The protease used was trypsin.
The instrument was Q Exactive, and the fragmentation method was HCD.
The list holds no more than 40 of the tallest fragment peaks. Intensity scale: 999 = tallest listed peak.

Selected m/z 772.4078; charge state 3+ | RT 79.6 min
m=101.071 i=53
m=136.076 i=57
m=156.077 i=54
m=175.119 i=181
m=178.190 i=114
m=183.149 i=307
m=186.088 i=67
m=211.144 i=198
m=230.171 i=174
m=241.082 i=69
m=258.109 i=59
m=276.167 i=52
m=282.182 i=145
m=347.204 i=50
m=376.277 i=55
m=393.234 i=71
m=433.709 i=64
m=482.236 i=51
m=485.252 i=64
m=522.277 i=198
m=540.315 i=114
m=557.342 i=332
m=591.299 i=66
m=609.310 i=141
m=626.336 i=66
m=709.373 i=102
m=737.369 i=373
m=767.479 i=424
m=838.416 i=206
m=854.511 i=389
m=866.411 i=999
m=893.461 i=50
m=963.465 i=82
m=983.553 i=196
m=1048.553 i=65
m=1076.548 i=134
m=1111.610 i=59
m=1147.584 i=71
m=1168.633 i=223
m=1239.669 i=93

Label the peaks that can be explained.
mz,ion
175.119,y1
276.167,y2
347.204,y3
557.342,y5
767.479,y7
854.511,y8
983.553,y9
1111.610,y10
1168.633,y11
1239.669,y12
393.234,b1
522.277,b2
609.310,b3
737.369,b4
866.411,b5
963.465,b6
1076.548,b7
1147.584,b8
540.315,y5-NH3
591.299,b3-H2O
709.373,a4
838.416,a5
1048.553,a7
183.149,int(PL-CO)
186.088,int(GQ)
211.144,int(PL)
258.109,int(QE)
282.182,int(PLA)
101.071,immonium Q
136.076,immonium Y
230.171,tag ion

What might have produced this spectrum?
* (+229.16)-YESQEPLAGQESPLPLATR (confidence 99%)